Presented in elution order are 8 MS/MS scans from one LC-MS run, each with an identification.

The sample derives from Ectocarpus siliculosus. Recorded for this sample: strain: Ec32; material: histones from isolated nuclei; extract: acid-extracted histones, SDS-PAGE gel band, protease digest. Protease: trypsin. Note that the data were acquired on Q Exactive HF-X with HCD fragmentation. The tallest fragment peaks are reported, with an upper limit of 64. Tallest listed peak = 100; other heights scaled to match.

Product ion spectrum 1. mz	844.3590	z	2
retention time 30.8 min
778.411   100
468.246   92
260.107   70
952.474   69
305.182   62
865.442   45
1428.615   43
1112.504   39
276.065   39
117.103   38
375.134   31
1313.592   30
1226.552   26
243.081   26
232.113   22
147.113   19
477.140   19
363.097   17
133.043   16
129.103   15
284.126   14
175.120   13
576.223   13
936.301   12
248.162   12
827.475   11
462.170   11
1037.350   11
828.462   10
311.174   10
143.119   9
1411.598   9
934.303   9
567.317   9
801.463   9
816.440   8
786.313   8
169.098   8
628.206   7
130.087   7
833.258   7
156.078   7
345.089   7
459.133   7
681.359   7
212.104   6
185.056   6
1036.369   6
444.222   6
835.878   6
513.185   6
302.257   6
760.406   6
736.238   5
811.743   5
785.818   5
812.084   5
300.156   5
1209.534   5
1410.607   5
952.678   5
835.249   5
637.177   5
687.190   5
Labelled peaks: y_1 (147.11); y_2 (248.16); y_3 (305.18); y_4 (468.25); y_5 (567.32); y_6 (681.36); y_7 (778.41); y_8 (865.44); y_9 (952.47); y_10 (1112.50); y_11 (1226.55); y_12 (1313.59); y_13 (1428.62); b_2 (260.11); b_3 (375.13); b_4 (462.17); b_6 (736.24); y_1-H2O (129.10); y_1-NH3 (130.09); y_7-H2O (760.41); y_11-NH3 (1209.53); y_13-H2O (1410.61); y_13-NH3 (1411.60); y_14-H2O²⁺ (785.82); y_14-NH3²⁺ (786.31); a_2 (232.11); int(PN) (212.10); int(C(+57.02)D) (276.07); int(PNV) (311.17); int(C(+57.02)DS-H2O) (345.09); int(C(+57.02)DS) (363.10); int(C(+57.02)DSN) (477.14); imm. C(cam) (133.04)
Candidate sequences:
1. VC(+57.02)DSNC(+57.02)SSPNVYGTK (99%)
Precursor error: +3.4 ppm | Explained intensity: 75% | Stretches of unproven order: V1-C2

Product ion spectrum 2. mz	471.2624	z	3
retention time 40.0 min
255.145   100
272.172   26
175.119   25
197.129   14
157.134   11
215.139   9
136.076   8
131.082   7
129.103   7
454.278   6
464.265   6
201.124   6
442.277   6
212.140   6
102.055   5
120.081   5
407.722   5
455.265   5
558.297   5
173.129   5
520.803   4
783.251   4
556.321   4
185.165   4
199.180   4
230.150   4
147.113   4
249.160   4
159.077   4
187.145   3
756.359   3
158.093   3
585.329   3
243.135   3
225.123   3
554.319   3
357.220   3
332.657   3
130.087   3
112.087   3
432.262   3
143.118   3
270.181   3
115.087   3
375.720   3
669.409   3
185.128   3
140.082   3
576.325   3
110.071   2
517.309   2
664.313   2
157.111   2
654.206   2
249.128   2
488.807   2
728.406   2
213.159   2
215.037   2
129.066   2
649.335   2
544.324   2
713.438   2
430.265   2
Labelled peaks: y_1 (147.11); y_4 (554.32); y_6²⁺ (407.72); y_7²⁺ (464.27); y_8²⁺ (520.80); y_9²⁺ (585.33); b_2 (243.14); y_1-H2O (129.10); y_1-NH3 (130.09); y_6-CH4SO²⁺ (375.72); y_7-CH4SO²⁺ (432.26); y_8-CH4SO²⁺ (488.81); y_9-H2O²⁺ (576.33); b_2-H2O (225.12); a_1 (102.06); a_2 (215.14); imm. H (110.07); imm. R-NH3 (112.09)
Candidate sequences:
1. ELELLLM(+15.99)HNRK (90%)
Precursor error: +0.0 ppm | Explained intensity: 18% | Stretches of unproven order: E1-L2, L6-M7, H8-R10

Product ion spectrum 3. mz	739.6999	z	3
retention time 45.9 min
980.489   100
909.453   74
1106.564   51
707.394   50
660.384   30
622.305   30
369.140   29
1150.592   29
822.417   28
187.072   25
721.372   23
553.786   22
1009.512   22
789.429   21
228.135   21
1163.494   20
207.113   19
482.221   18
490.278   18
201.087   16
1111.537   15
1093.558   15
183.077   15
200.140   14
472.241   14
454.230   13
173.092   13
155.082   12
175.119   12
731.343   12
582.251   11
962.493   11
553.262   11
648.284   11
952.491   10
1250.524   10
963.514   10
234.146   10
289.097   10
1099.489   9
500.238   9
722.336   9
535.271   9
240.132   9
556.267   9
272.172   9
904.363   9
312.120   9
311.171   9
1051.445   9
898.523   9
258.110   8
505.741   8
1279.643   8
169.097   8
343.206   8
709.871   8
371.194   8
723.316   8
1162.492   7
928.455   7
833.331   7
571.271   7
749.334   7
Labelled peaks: y_1 (175.12); y_2 (272.17); y_3 (343.21); y_4 (490.28); y_6 (660.38); y_7 (789.43); y_8 (952.49); y_9 (1009.51); y_10 (1106.56); y_10²⁺ (553.79); b_10²⁺ (505.74); b_11 (1111.54); b_11²⁺ (556.27); a_2 (207.11)
Candidate sequences:
1. SFKPNHGGANTPGYEGIFAPR (99%)
Precursor error: +0.7 ppm | Explained intensity: 24% | Stretches of unproven order: S1-N10, G16-I17
Probable second peptide in the scan: EAEGLASTVSSDVSK, 2+, precursor 740.36. Ions: b_2 (201.09); y_2 (234.15); b_5 (500.24); y_5 (535.27); b_6 (571.27); y_6 (622.31); y_7 (721.37); y_8 (822.42); y_9 (909.45); y_10 (980.49); y_12 (1150.59); y_13 (1279.64)

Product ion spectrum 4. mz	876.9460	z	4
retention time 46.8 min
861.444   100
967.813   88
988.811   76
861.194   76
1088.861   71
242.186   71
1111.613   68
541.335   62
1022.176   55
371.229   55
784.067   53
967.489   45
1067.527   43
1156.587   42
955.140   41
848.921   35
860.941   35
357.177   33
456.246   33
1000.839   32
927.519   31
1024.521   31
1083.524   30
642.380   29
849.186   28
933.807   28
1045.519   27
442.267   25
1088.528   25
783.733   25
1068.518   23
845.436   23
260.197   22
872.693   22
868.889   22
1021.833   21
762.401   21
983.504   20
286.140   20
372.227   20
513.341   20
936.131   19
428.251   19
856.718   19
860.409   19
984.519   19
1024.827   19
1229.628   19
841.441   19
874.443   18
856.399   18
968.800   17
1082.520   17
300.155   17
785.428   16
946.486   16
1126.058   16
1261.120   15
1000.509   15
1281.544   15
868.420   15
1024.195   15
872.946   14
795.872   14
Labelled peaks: y_2 (260.20); y_8 (927.52); y_10 (1111.61); y_17²⁺ (983.50); y_20³⁺ (783.73); y_22²⁺ (1261.12); y_25³⁺ (936.13); y_26³⁺ (955.14); y_27³⁺ (988.81); y_28³⁺ (1021.83); y_29³⁺ (1045.52); y_30³⁺ (1088.53); b_2 (242.19); b_3 (371.23); b_4 (442.27); b_5 (541.34); b_6 (642.38); b_10 (984.52); b_12 (1156.59); b_30³⁺ (1082.52); b_11-NH3 (1024.52); a_5 (513.34); precursor-CH4SO⁴⁺ (860.94); precursor-NH3⁴⁺ (872.69); int(GEV) (286.14); int(EAV) (300.16); int(KEAV) (428.25); y_20³⁺+i (784.07); precursor-CH4SO⁴⁺+i (861.19); precursor-CH4SO⁴⁺+2i (861.44); precursor-NH3⁴⁺+i (872.95); y_28³⁺+i (1022.18); y_30³⁺+i (1088.86)
Candidate sequences:
1. LKEAVTGGEVGDVHM(+15.99)M(+15.99)HIVSRDPSPPPVNYIK (90%)
Precursor error: +0.2 ppm | Explained intensity: 62% | Stretches of unproven order: L1-K2, G8-V10, G11-D12, V13-M15, M16-D22, P23-S24, P25-Y30, I31-K32

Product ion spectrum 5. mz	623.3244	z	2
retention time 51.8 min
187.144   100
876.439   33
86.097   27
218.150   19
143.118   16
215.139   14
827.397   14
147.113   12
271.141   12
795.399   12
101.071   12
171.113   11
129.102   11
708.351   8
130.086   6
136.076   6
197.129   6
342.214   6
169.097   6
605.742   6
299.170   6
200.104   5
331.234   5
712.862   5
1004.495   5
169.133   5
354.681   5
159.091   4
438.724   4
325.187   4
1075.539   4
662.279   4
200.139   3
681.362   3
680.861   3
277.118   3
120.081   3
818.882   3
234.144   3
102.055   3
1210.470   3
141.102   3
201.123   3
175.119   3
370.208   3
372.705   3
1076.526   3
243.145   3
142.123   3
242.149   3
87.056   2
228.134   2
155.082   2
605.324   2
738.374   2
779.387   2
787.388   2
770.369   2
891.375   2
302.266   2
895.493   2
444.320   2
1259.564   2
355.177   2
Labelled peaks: y_1 (175.12); y_6 (708.35); y_6²⁺ (354.68); y_7 (779.39); y_8 (876.44); y_8²⁺ (438.72); y_10 (1004.50); y_11 (1075.54); b_2 (171.11); b_3 (242.15); b_4 (299.17); b_5 (370.21); a_2 (143.12); a_5 (342.21); int(AGA) (200.10); int(VAG) (228.13); imm. F (120.08)
Candidate sequences:
1. AVAGAPAPSFAMR (99%)
Precursor error: +0.5 ppm | Explained intensity: 25% | Stretches of unproven order: A1-V2, P8-M12

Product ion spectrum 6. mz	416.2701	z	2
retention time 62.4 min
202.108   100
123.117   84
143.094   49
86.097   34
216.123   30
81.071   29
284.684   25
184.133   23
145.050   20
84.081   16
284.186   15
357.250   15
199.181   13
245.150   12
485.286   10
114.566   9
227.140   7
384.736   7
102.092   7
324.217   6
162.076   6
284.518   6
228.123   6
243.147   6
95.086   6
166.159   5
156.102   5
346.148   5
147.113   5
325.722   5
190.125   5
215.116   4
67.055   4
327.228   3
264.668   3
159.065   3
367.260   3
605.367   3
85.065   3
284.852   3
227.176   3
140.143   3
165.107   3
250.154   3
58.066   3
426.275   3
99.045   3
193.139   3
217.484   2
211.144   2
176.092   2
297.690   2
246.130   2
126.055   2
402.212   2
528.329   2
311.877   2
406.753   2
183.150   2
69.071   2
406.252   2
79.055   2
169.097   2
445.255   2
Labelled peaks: y_1 (147.11); y_3 (357.25); y_5 (605.37); b_2 (227.18); a_2 (199.18); imm. K-NH3 (84.08); imm. L/I (86.10)
Candidate sequences:
1. ILTFPLK (85%)
2. another sequence or form (15%)
Precursor error: -1.1 ppm | Explained intensity: 13% | Stretches of unproven order: T3-F4, P5-L6

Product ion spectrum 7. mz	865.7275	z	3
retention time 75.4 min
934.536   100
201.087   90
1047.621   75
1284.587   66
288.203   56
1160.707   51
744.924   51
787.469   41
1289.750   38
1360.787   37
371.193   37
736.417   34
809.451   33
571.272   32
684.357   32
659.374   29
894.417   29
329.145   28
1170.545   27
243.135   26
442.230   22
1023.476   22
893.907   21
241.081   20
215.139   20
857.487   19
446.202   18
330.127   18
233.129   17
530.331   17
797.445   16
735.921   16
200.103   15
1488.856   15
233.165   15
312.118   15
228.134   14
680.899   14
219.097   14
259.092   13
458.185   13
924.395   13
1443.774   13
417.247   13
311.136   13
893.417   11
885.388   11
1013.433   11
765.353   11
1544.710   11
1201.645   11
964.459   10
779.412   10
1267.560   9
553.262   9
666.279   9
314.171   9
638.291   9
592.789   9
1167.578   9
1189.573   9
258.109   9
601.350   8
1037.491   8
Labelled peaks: y_2 (219.10); b_8 (779.41); b_10 (1023.48); b_11 (1170.55); b_12 (1284.59); b_14 (1544.71); b_17²⁺ (893.91); y_2-H2O (201.09); y_3-H2O (330.13); b_12-NH3 (1267.56); b_17-NH3²⁺ (885.39); int(QAE-H2O) (311.14); int(QAE) (329.15); int(ALGE) (371.19); int(PYGQ) (446.20)
Candidate sequences:
1. SALGELHADEFNPYGQGYVQAEEA (90%)
Precursor error: +1.7 ppm | Explained intensity: 26% | Stretches of unproven order: S1-A8, D9-E10, P13-Y14, G15-G17, Y18-E22, E23-A24

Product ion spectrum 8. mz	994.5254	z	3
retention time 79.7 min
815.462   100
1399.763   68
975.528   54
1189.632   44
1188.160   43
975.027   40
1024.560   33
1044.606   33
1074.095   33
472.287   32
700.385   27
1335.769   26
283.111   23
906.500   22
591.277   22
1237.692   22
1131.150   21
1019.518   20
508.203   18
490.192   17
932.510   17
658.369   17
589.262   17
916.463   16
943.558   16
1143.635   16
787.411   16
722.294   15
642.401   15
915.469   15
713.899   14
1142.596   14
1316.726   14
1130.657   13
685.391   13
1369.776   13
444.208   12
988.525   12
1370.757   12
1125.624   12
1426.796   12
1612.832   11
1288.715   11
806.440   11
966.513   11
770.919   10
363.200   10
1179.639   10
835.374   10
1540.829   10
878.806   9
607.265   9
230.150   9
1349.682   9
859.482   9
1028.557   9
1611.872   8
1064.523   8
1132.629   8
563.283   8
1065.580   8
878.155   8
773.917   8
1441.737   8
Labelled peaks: y_3 (363.20); y_7 (815.46); y_8 (943.56); y_8²⁺ (472.29); y_9 (1044.61); y_12 (1369.78); y_12²⁺ (685.39); y_13 (1426.80); y_13²⁺ (713.90); y_14 (1540.83); y_14²⁺ (770.92); y_15 (1611.87); y_15²⁺ (806.44); y_17²⁺ (906.50); y_18²⁺ (975.03); y_19²⁺ (1024.56); y_20²⁺ (1074.10); y_22²⁺ (1188.16); y_23²⁺ (1237.69); y_25²⁺ (1316.73); y_25³⁺ (878.16); y_26³⁺ (932.51); b_5 (508.20); b_6 (607.27); b_7 (722.29); b_8 (835.37); b_14 (1441.74); y_18-NH3²⁺ (966.51); y_20-NH3²⁺ (1065.58); y_22-NH3²⁺ (1179.64); b_5-H2O (490.19); b_6-H2O (589.26); precursor-H2O³⁺ (988.53); int(TK) (230.15); y_18²⁺+i (975.53)
Candidate sequences:
1. ADYGTVDIVVHSLANGPEVTKPLLETSR (99%)
Precursor error: +1.3 ppm | Explained intensity: 59% | Stretches of unproven order: A1-D2, G4-T5, S12-L13, P17-V19, P22-E25, T26-R28